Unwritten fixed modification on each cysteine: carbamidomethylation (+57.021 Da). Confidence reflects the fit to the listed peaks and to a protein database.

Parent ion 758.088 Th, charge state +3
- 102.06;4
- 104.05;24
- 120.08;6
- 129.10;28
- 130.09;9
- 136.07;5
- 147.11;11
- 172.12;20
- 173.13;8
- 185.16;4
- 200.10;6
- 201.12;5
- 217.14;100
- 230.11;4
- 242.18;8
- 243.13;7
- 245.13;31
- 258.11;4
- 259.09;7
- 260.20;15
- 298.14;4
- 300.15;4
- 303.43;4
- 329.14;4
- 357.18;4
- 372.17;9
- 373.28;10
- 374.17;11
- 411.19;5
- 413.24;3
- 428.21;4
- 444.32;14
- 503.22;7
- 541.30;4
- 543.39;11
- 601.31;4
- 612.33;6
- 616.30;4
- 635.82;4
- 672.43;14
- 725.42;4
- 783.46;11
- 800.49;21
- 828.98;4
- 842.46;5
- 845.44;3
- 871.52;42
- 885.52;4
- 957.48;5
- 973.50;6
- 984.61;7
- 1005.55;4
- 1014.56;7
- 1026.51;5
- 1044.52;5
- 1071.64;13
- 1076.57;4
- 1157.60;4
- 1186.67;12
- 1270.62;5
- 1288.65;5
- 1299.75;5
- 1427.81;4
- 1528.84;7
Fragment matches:
y1 +K 147.11
y2 +L 260.20
y3 +L 373.28
y4 +A 444.32
y5 +V 543.39
y6 +E 672.43
y7 +Q 800.49
y8 +A 871.52
y9 +L 984.61
y10 +S 1071.64
y11 +D 1186.67
y12 +L 1299.75
y13 +Q 1427.81
y15(2+) +KT 828.98
y16(2+) +L 885.52
y18(2+) +EE 1014.56
b2 +ML 245.13
b3 +E 374.17
b4 +E 503.22
b5 +L 616.30
b7 +KT 845.44
b8 +Q 973.50
b10(2+) +LD 601.31
b11 +S 1288.65
y1-18 129.10
y1-17 130.09
y2-18 242.18
y7-17 783.46
y18-18(2+) 1005.55
b11-18 1270.62
b11-18(2+) 635.82
a2 217.14
int(SL-28) 173.13
int(AQ) 200.10
int(SL) 201.12
int(TQ) 230.11
int(LE) 243.13
int(QE) 258.11
int(EE) 259.09
int(EVA) 300.15
int(AQE) 329.14
int(QLD) 357.18
int(LEE) 372.17
int(EVAL) 413.24
int(AQEV) 428.21
imm. E 102.06
imm. M 104.05
Proposed peptide: MLEELKTQLDSLAQEVALLK (prob. 99%)
Calculated monoisotopic mass: 2271.2396 Da | Explained intensity: 84% | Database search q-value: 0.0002 | Order taken from the database: M1-L2, K6-T7

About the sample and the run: Digestion: trypsin. Spectrometer: Q Exactive HF-X.